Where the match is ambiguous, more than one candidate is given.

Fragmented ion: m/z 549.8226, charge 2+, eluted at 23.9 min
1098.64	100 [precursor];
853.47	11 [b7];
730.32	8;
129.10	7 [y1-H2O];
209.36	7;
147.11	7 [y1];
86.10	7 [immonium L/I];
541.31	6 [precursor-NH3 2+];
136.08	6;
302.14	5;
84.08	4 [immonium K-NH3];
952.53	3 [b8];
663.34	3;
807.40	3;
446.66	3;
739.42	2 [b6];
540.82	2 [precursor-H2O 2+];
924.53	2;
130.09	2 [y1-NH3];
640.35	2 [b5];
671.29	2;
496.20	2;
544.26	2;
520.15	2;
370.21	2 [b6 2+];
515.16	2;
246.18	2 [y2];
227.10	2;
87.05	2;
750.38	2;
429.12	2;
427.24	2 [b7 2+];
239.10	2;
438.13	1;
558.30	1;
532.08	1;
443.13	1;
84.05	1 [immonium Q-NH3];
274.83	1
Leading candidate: QRIQNVNVK (0.98)
Modifications: none | Elemental formula: C46H83N17O14 | Mass error: +0.1 ppm | Intensity explained: 73% | Bond coverage: 4 of 8 | From protein: Protein ELYS (AHCTF1, Q8WYP5) | Location: 1744-1752 | Measured neutral mass: 1097.631 Da

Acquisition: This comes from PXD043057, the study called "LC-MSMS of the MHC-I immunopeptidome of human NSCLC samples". This sample is of Homo sapiens origin. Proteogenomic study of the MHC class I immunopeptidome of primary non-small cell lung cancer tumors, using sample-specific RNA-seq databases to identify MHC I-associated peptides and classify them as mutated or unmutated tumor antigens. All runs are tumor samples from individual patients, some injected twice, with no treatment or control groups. Experimental condition: material: lung tumor tissue; clinical group: non-small cell lung carcinoma; extract: MHC class I immunoprecipitation (W6/32), eluted peptides. The samples were not digested with a protease. Spectra from orbitrap.